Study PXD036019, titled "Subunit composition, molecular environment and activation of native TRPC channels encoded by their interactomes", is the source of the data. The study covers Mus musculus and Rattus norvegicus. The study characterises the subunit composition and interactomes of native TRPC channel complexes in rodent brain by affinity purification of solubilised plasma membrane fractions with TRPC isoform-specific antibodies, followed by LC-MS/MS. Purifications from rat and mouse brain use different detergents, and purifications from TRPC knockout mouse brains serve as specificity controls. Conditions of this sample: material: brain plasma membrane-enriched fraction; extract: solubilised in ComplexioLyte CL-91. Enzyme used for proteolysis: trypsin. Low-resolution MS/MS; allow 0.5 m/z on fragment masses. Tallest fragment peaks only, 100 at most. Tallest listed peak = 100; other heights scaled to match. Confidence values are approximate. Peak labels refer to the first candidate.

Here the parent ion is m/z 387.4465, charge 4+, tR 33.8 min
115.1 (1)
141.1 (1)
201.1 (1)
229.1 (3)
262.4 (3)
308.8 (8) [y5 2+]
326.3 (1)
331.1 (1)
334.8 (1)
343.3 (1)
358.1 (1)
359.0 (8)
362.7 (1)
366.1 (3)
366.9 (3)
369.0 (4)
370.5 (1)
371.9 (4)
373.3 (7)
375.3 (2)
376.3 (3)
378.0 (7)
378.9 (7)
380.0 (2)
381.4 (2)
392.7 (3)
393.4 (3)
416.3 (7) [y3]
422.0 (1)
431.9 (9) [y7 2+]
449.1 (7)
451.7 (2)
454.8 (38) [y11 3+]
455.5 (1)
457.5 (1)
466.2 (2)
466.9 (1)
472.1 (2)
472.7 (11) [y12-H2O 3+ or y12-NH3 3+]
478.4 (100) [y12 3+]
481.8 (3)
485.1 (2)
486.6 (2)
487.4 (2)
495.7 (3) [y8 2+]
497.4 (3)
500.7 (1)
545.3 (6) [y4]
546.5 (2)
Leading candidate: GGADKQQMDAELRK (0.99)
PTMs: none; Share of listed intensity explained: 63%; Cleavages seen: 7 of 13; Precursor neutral mass: 1545.757 Da; Stretches of unproven order: D4-Q6, M8-D9, L12-K14